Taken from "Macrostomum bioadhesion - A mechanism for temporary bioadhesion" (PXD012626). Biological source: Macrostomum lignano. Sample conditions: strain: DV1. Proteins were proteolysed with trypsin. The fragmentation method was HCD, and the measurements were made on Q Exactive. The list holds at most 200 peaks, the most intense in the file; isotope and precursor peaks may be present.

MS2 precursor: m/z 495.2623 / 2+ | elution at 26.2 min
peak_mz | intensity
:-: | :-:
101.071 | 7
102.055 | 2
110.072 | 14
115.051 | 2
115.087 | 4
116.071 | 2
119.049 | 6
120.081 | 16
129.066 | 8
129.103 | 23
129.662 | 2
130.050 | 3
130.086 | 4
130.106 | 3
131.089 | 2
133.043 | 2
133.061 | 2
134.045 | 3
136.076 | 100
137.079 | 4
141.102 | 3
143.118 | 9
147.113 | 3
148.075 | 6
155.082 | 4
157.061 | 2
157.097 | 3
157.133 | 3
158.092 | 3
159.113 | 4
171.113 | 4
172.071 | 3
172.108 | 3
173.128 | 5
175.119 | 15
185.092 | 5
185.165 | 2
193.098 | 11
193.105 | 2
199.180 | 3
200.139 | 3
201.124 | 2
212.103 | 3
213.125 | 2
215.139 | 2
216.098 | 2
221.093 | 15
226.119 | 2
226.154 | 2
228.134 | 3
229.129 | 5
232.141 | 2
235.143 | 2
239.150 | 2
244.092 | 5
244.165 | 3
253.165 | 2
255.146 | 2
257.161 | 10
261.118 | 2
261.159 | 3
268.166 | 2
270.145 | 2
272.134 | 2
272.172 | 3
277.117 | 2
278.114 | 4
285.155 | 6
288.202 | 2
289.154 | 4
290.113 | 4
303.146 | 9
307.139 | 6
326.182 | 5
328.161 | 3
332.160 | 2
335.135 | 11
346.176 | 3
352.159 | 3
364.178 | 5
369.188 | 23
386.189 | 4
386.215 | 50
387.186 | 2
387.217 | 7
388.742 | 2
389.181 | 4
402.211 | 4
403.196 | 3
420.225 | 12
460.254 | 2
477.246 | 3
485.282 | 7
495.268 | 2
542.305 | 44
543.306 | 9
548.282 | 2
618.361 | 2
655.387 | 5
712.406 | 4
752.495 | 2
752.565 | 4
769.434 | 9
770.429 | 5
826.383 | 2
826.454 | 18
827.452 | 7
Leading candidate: YGGGIGVPGGR
Chance of being right: 99%
Modified residues: none
Monoisotopic mass: 988.5090 Da
Bond coverage: 9 of 10
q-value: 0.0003
Residues the ladder does not order: P8-G9
Peaks accounted for: 136.076 immonium Y, 386.215 y4, 542.305 y6, 369.188 y4-NH3, 129.103 internal GV-CO, 826.454 y10, 175.119 y1, 221.093 b2, 193.098 a2, 335.135 b4, 769.434 y9, 543.306 y6 iso1, 143.118 internal GI-CO, 485.282 y5, 387.217 y4 iso1, 827.452 y10 iso1, 307.139 a4, 285.155 internal GGGI, 655.387 y7, 137.079 immonium Y iso1, 712.406 y8, 171.113 internal GI, 278.114 b3, 155.082 internal PG, 158.092 y1-NH3, 172.071 internal GGG, 157.097 internal GV, 228.134 internal GGI, 212.103 internal PGG, 272.134 y3-NH3, 115.051 internal GG, 232.141 y2